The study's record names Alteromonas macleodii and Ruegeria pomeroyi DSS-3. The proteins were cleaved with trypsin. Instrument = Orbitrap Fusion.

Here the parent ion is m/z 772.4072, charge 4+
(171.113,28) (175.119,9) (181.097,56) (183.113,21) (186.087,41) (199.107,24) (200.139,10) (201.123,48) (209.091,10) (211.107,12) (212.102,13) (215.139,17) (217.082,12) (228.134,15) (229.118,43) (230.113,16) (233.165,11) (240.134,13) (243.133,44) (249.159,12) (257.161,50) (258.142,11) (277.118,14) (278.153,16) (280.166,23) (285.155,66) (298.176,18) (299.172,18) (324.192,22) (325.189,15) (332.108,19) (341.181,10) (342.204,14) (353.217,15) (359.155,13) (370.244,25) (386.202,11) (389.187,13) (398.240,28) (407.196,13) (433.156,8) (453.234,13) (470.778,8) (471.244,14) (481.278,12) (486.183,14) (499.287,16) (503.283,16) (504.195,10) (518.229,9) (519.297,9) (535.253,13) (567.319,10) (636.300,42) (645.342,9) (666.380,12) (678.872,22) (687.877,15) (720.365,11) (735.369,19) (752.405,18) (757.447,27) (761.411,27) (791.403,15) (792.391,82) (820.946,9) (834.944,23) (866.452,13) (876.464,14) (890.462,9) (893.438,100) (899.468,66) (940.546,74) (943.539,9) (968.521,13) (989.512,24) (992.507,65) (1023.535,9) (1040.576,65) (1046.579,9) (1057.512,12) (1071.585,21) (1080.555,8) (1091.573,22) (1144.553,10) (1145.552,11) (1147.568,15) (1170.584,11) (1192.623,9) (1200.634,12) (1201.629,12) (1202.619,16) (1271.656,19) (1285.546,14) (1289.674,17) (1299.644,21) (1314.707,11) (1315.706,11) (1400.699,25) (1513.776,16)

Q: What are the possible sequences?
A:
* GGAVLTGGKPHALGGTFFEPTVVTGVTQEMK (99%)

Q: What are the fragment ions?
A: 278.153 = y2, 407.196 = y3, 535.253 = y4, 636.300 = y5, 735.369 = y6, 792.391 = y7, 893.438 = y8, 992.507 = y9, 1091.573 = y10, 1192.623 = y11, 1289.674 = y12, 645.342 = y12 2+, 186.087 = b3, 285.155 = b4, 398.240 = b5, 499.287 = b6, 1046.579 = b12, 687.877 = b16 2+, 761.411 = b17 2+, 834.944 = b18 2+, 899.468 = b19 2+, 389.187 = y3-H2O, 518.229 = y4-NH3, 1271.656 = y12-H2O, 1400.699 = y13-H2O, 481.278 = b6-H2O, 678.872 = b16-H2O 2+, 752.405 = b17-H2O 2+, 890.462 = b19-H2O 2+, 989.512 = b21-H2O 2+, 257.161 = a4, 370.244 = a5, 171.113 = int. AV, 181.097 = int. PT-H2O, 183.113 = int. TV-H2O, 199.107 = int. PT, 201.123 = int. TV, 212.102 = int. TQ-H2O, 215.139 = int. LT, 228.134 = int. GAV, 230.113 = int. TQ, 277.118 = int. FE, 280.166 = int. PTV-H2O, 298.176 = int. PTV, 299.172 = int. ALGG, 359.155 = int. TQE, 386.202 = int. GVTQ
Probable co-eluting peptide: EVLEMPNLIEVQK, 2+, precursor 771.42. Ions: 229.118 = b2, 342.204 = b3, 471.244 = b4, 503.283 = y4, 940.546 = y8, 1071.585 = y9, 1200.634 = y10